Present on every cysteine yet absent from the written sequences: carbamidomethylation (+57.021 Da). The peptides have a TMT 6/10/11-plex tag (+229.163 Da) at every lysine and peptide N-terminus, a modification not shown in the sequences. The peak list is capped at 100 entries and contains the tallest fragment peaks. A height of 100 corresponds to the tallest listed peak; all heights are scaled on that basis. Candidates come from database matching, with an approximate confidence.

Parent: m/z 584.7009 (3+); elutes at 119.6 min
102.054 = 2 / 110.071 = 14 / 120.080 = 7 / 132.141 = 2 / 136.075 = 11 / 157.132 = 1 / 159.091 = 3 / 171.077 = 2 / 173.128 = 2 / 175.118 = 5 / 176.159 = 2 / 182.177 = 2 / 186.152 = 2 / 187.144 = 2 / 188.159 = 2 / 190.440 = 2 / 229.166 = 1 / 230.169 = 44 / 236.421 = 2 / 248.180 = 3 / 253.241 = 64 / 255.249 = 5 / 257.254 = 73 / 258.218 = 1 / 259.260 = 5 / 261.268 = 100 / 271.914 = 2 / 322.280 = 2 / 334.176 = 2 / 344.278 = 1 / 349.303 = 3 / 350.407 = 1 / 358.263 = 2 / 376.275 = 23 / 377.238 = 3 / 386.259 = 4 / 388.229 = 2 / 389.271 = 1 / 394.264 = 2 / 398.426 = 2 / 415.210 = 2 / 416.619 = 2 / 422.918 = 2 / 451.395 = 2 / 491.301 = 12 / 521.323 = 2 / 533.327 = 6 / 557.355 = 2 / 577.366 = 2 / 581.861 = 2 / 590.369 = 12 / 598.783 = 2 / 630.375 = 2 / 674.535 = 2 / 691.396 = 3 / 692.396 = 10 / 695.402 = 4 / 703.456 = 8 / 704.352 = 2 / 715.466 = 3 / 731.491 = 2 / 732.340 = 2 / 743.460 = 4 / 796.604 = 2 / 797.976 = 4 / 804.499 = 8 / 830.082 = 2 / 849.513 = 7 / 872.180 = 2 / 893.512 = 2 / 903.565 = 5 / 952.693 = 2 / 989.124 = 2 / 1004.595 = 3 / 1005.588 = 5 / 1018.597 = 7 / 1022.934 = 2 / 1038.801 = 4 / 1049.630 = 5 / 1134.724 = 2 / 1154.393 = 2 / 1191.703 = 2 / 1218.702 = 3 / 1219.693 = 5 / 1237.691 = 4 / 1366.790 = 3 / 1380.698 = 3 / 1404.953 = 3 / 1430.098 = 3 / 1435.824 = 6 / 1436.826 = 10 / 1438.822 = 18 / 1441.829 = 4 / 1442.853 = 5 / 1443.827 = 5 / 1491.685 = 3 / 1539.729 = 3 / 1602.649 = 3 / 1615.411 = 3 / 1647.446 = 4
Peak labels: 376.275: y1+, 491.301: y2+, 590.369: y3+, 703.456: y4+, 804.499: y5+, 903.565: y6+, 1018.597: y7+, 377.238: b1+, 849.513: b3+, 1049.630: b5+, 581.861: b6++, 358.263: y1-H2O+, 120.080: imm(F), 230.169: cleaved tag
Putative IDs:
- FKDVTLVDK (high, 99%)
Elemental formula: C73[13C]12H141N14[15N]3O21; Backbone bonds with an ion: 8 of 8; Species: Mytilus galloprovincialis; Precursor neutral mass: 1751.081 Da

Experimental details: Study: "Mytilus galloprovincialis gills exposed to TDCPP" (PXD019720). organism=Mytilus galloprovincialis. Experimental condition: run type: fraction series; material: gills; mixed conditions: control, solvent control (acetone) and TDCPP 10 µg/L at 7 and 28 days; extract: high pH reversed-phase peptide fraction; fraction: fraction 7. The peptides come from proteins digested with trypsin. MS/MS acquired on LTQ Orbitrap Elite.